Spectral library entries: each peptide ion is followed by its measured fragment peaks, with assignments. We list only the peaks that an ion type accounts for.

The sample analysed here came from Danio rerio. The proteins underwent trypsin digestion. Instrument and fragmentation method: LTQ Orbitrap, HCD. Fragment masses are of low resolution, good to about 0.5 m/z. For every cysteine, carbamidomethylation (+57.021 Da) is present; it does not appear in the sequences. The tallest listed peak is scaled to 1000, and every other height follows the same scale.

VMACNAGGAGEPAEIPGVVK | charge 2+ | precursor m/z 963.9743
147.19 34 y1
203.14 89 a2
231.02 76 b2
246.13 86 y2
302.19 105 b3
499.34 1000 y5
500.19 170 y5 isotope
612.23 142 y6 or y13^2+
647.04 145 b6
741.29 129 y7
909.72 508 y9
1018.25 198 b11
1038.51 152 y10
1095.69 285 y11
1096.53 209 y11 isotope
1168.63 40 b13-H2O
1223.63 257 y13
1280.72 409 y14
1281.75 338 y14 isotope
1315.73 44 b14
1316.75 34 b14 isotope
1351.94 153 y15
1352.81 116 y15 isotope
1410.69 35 b15-H2O
1507.69 34 b16-H2O
1608.69 17 y17-NH3
Confidence in the match: 99%

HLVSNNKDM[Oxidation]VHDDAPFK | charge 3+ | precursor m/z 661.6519
129.09 126 y1-H2O
147.17 251 y1
223.22 410 a2
251.12 788 b2
294.15 87 y2
332.23 170 b3-H2O
350.19 118 b3
391.21 211 y3
455.01 219 b8^2+
462.26 174 y4
478.33 220 y12^3+
577.45 148 y5
761.50 163 b13^2+
797.28 493 b14^2+
817.47 345 y14^2+
867.17 1000 y15^2+
923.62 148 y16^2+
928.62 216 y8
1172.53 56 y10-H2O
1173.52 79 y10-NH3
1190.46 58 y10
Confidence in the match: 99%

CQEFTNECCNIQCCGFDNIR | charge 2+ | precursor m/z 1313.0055
133.06 159 a1
175.12 234 y1
271.09 52 b2-H2O
288.24 70 y2
289.07 482 b2
390.20 82 a3
401.17 146 b3-NH3
402.25 466 y3
418.19 834 b3
419.21 160 b3 isotope
517.34 394 y4
547.26 89 b4-H2O
565.14 96 b4
649.28 94 b5-NH3
664.41 93 y5
721.35 315 y6
881.27 323 y7
891.46 115 b7-H2O
892.31 179 b7-NH3
909.26 136 b7
1024.37 104 y8-NH3
1041.44 582 y8
1152.46 178 y9-NH3
1153.62 124 y9-NH3 isotope
1169.52 1000 y9
1170.45 524 y9 isotope
1282.64 288 y10
1283.69 139 y10 isotope
1304.31 164 prec-H2O^2+
1396.60 207 y11
1397.52 135 y11 isotope
1456.41 50 b11
1539.73 60 y12-NH3
1556.61 151 y12
1557.52 77 y12 isotope
1716.74 151 y13
1717.84 149 y13 isotope
Confidence in the match: 99%

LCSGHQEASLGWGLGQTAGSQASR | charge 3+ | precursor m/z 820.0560
159.06 512 imm. W
262.21 163 y2
461.35 75 y4
548.31 203 y5
557.97 124 y12-H2O^2+
605.27 623 y6
606.30 255 y6 isotope
676.28 487 y7
677.36 269 y7 isotope
692.62 455 b13^2+
749.00 119 b14^2+
760.40 146 y8-NH3
777.31 721 y8
778.37 374 y8 isotope
812.30 91 b7
883.33 252 b8
884.31 120 b8 isotope
905.36 364 y9
906.40 182 y9 isotope
962.40 1000 y10
963.41 599 y10 isotope
1065.42 123 b10-H2O
1075.50 151 y11
1076.49 91 y11 isotope
1083.48 134 b10
1084.52 160 y22-NH3^2+ or y22-H2O^2+
1132.55 299 y12
1133.55 332 b23-H2O^2+
1140.46 421 b11
1141.41 348 b11 isotope
1326.62 116 b12
1383.62 123 b13
1496.56 58 b14
Confidence in the match: 99%